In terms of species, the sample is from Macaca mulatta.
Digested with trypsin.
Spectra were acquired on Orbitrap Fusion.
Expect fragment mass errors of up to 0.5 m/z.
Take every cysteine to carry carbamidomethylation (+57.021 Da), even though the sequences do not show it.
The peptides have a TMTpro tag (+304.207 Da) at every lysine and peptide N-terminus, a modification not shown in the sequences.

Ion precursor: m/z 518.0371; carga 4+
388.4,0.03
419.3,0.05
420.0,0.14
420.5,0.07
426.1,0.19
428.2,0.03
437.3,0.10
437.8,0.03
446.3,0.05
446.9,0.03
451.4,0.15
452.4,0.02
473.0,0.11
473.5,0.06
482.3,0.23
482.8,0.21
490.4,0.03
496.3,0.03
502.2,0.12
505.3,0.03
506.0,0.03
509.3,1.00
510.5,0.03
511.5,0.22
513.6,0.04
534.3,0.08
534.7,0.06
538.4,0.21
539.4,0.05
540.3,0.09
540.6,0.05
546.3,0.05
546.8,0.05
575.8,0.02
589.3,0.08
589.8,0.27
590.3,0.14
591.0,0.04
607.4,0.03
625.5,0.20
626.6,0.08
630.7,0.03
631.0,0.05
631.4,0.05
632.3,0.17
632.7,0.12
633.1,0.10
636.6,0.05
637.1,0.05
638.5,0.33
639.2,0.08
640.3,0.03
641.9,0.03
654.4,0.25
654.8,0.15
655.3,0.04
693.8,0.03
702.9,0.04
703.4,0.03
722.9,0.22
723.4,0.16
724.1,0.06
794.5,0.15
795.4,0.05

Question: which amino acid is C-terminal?
K (lysine).

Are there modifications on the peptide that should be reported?
None to report.

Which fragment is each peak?
451.4  y1
538.4  y2
625.5  y3
638.5  y8++
426.1  y8+++
419.3  b1
794.5  b4
589.8  b7++
654.4  b8++
722.9  b9++
452.4  y1 iso1
539.4  y2 iso1
626.6  y3 iso1
795.4  b4 iso1

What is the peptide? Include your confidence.
1. NVFEVREEHSSK (almost certain)

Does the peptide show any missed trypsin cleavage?
The count is 1, after R6.

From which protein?
Semenogelin-2 (SEMG2, Q95196), residues 226 to 237.

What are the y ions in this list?
y1, y2, y3 and y8.